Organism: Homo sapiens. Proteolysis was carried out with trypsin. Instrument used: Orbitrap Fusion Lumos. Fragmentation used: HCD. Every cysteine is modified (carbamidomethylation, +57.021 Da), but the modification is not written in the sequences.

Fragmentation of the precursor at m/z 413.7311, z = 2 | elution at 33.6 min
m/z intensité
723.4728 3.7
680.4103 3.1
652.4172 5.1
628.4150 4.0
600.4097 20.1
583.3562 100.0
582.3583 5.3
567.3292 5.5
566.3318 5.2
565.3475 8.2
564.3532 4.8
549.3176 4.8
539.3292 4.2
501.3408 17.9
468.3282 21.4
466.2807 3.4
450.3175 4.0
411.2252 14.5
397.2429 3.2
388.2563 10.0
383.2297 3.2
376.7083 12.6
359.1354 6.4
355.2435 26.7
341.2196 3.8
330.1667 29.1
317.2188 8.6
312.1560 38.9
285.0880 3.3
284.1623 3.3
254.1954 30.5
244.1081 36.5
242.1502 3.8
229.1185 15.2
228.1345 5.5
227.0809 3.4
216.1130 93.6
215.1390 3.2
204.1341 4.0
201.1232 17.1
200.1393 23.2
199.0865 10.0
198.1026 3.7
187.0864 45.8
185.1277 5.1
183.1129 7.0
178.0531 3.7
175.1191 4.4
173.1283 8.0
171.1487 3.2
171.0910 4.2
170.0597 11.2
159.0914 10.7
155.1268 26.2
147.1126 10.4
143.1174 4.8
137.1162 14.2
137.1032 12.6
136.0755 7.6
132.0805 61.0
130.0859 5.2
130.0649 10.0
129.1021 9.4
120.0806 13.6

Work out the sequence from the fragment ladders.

Precursor record: m/z 413.7311 | charge 2+ | neutral mass 825.448 Da.

In the y series, reading runs from the C-terminus and begins at water plus a proton (19.018):
y1 155.1268: +136.1090 = K(+8.01)
y2 254.1954: +99.0686 = V
y3 355.2435: +101.0481 = T
y4 468.3282: +113.0847 = L/I
y5 583.3562: +115.0280 = D
Mass difference, last y ion to MH+: 243.10 = a gap consistent with D + Q, or E + N, or G + W

The b ladder begins at 1.007 (a proton) and is read from the N-terminus:
b2 244.1081: +243.1008 = a gap consistent with D + Q, or E + N, or G + W
b3 359.1354: +115.0273 = D

Partial sequence: [243.1008]DLTVK[+8.0142]. Read L as L or I.

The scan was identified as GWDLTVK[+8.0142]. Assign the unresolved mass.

GW accounts for the 243.1008 gap (calc. 243.101).
The whole peptide comes to 825.448 Da, against 825.448 measured.

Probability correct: 99%
Peak annotations: 137.1162: y1-H2O+, 155.1268: y1+, 159.0914: imm. W, 173.1283: TV-CO internal, 183.1129: TV-H2O internal, 201.1232: TV internal, 215.1390: LT internal, 216.1130: a2+, 229.1185: DL internal, 244.1081: b2+, 254.1954: y2+, 312.1560: DLT-H2O internal, 330.1667: DLT internal, 355.2435: y3+, 359.1354: b3+, 376.7083: y6-NH3++, 450.3175: y4-H2O+, 468.3282: y4+, 565.3475: y5-H2O+, 566.3318: y5-NH3+, 583.3562: y5+